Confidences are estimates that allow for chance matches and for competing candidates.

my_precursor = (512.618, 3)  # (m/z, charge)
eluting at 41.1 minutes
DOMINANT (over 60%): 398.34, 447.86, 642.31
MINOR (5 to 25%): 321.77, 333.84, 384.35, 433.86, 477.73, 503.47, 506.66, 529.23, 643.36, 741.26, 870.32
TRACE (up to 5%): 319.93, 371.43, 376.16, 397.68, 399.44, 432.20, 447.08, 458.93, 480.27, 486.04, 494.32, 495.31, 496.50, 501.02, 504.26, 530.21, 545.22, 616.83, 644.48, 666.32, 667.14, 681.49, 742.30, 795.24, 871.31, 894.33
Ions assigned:
ion	m/z
y5²⁺	321.77
b4²⁺	333.84
b5²⁺	398.34
y3	432.20
b6²⁺	447.86
y8-H2O²⁺	495.31
precursor-H2O³⁺	506.66
b3	529.23
b3+i	530.21
y4	545.22
y5	642.31
y5+i	643.36
b4	666.32
b4+i	667.14
b10²⁺	681.49
y6	741.26
y6+i	742.30
b5	795.24
y7	870.32
y7+i	871.31
b6	894.33
Best match: (+229.16)-VAEHEVPLQER [confident, 99%]
Monoisotopic mass: 1534.8306 Da | Intensity explained: 86% | Cleavages seen: 7 of 10 | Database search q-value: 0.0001 | Precursor neutral mass: 1534.832 Da | Order taken from the database: V1-E3, Q9-E10

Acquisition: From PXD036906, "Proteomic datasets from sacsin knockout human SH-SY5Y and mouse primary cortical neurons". Sample from Mus musculus. enzyme=trypsin. Fragmentation was done with CID. Fragment m/z values are accurate only to about 0.5.